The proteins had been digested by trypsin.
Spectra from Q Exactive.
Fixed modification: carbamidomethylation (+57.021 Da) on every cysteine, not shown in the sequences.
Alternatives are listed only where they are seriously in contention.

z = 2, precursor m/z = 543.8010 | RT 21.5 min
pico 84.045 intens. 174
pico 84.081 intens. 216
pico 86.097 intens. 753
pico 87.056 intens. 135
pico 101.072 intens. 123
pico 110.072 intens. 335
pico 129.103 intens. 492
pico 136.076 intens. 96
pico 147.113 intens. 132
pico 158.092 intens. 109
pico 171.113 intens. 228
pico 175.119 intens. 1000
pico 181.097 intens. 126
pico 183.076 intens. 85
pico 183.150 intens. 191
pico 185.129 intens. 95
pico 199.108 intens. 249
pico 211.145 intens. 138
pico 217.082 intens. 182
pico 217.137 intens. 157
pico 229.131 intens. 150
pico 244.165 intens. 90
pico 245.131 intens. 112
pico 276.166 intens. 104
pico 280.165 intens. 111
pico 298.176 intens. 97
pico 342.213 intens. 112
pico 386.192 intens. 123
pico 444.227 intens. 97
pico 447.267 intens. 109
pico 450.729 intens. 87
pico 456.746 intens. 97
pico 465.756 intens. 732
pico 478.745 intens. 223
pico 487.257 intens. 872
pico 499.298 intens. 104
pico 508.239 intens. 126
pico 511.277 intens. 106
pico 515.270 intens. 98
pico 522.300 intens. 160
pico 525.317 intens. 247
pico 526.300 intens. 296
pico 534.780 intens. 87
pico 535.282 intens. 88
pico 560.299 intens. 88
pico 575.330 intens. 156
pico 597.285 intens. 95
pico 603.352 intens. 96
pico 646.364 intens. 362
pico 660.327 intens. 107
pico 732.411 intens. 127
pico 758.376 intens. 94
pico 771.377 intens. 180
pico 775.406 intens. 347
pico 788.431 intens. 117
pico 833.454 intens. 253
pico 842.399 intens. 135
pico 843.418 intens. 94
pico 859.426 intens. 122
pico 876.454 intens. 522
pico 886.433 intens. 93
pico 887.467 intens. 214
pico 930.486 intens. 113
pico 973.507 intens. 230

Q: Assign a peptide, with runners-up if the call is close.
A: IPTEAQK(carb)TR
Estimated confidence: 0.90
Runners-up: none found

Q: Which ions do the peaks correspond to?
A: y1 at 175.119, y2 at 276.166, y3 at 447.267, y4 at 575.330, y5 at 646.364, y6 at 775.406, y7 at 876.454, y8 at 973.507, y8++ at 487.257, b2 at 211.145, b8++ at 456.746, y1-NH3 at 158.092, y6-NH3 at 758.376, y7-NH3 at 859.426, y8-NH3++ at 478.745, a2 at 183.150, precursor-NH3++ at 535.282, int PT-CO at 171.113, int PT-H2O at 181.097, int PT at 199.108, imm E-H2O at 84.045, imm L/I at 86.097, imm Q at 101.072

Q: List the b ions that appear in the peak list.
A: b2 and b8.

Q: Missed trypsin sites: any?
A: Zero missed sites.